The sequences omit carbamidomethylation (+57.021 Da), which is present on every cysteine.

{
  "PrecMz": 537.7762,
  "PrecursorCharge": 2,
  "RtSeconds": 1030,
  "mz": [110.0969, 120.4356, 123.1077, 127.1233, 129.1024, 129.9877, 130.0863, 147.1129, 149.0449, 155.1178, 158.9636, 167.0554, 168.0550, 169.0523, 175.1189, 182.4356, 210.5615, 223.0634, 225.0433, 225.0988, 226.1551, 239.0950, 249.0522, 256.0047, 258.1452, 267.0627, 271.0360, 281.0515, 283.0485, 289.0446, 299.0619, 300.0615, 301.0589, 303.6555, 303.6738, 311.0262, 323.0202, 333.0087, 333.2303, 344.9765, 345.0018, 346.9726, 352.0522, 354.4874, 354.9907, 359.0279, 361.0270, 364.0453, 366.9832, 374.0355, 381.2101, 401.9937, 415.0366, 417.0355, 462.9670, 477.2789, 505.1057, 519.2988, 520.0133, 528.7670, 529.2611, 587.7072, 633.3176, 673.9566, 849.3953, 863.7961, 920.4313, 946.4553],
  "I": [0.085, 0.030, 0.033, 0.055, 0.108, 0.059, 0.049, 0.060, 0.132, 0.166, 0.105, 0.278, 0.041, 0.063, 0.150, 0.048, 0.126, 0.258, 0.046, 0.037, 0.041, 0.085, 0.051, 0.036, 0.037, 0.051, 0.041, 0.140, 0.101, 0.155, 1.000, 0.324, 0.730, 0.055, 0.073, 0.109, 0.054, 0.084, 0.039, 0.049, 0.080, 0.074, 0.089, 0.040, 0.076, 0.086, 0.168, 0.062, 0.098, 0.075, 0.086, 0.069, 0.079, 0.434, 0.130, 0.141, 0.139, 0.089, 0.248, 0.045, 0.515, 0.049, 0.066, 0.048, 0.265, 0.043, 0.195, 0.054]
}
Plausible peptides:
1. [+26.0157]-KASESELER	70%
Fragment assignments: {"a1": 127.1233, "b1": 155.1178, "y1": 175.1189, "b2": 226.1551, "prec-H2O++": 528.7670, "b5": 529.2611, "y5": 633.3176, "y7": 849.3953, "y8": 920.4313}

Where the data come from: Source organism: Mus musculus. N2a lysate (1% NP-40) immunoprecipitated with anti-PLA2G6 or IgG on protein G beads; in-gel trypsin digestion; EASY nLC-1200 with 60 min gradient; Q Exactive HF-X, DDA top-20 HCD; Proteome Discoverer search. Sample conditions: strain: N2a; material: cell lysate; treatment: PLA2G6 antibody pull-down; medium: DMEM with 10% fetal bovine serum; extract: co-immunoprecipitation, in-gel trypsin digest. Enzyme used for proteolysis: trypsin. These are HCD spectra.